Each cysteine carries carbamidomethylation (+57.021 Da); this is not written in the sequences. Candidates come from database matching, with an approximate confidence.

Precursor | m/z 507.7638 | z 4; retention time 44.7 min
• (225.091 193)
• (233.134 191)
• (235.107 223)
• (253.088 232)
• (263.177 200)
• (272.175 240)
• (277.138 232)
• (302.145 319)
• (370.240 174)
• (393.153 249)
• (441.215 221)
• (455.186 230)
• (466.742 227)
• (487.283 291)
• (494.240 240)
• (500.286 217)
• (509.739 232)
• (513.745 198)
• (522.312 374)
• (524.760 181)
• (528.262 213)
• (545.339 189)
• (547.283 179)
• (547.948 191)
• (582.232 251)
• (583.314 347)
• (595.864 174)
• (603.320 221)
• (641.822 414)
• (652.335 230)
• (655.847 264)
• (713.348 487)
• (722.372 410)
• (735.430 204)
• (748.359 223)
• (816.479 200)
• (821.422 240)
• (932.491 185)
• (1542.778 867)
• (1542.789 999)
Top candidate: no reliable match
Precursor neutral mass: 2027.026 Da

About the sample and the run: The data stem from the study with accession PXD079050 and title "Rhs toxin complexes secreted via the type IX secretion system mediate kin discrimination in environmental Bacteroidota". The sample derives from Chryseobacterium nematophagum. Recorded for this sample: material: culture supernatant (secreted proteins); time: overnight culture; extract: TCA precipitation. enzyme=trypsin. The data come from timsTOF HT.